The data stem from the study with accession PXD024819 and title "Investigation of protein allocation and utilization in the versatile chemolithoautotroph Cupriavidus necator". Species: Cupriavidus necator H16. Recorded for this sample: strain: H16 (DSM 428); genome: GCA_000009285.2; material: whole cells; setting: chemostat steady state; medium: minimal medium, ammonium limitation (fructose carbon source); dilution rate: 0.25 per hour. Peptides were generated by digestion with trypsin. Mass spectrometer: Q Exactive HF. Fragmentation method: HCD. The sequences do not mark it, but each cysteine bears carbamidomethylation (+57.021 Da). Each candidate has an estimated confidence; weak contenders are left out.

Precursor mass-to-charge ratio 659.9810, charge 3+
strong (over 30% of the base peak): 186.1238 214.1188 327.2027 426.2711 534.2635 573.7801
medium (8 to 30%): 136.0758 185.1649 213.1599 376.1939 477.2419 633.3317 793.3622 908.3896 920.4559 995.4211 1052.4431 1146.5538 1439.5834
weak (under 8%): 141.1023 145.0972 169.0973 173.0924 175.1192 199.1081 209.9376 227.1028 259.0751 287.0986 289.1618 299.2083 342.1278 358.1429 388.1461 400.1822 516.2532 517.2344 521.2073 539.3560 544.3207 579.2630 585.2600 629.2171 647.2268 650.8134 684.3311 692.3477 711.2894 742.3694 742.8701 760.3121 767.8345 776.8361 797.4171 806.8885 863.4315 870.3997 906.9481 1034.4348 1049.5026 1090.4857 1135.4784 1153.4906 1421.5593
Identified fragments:
175.1192,y1 +R
289.1618,y2 +N
376.1939,y3 +S
477.2419,y4 +T
534.2635,y5 +G
633.3317,y6 +V
793.3622,y7 +C
908.3896,y8 +D
995.4211,y9 +S
1052.4431,y10 +G
1153.4906,y11 +T
1439.5834,y15
776.8361,y16²⁺ +I
214.1188,b2 +NV
327.2027,b3 +I
426.2711,b4 +V
539.3560,b5 +I
516.2532,y5-H2O
517.2344,y5-NH3
1034.4348,y10-H2O
1135.4784,y11-H2O
1421.5593,y15-H2O
711.2894,y15-H2O²⁺
767.8345,y16-H2O²⁺
186.1238,a2
299.2083,a3
185.1649,VI-CO internal
213.1599,VI internal
287.0986,GGGD internal
Sequences that fit:
1. NVIVIGGGDTGSDCVGTSNR: firm, 99%
Modifications: only the fixed ones; Error: -0.5 ppm; Explained intensity: 70%; Bond coverage: 15 of 19; From protein: Glutamate synthase [NADPH] small chain (gltD, Q0K673); Species: Cupriavidus necator; Residues the ladder does not order: N1-V2, G6-D9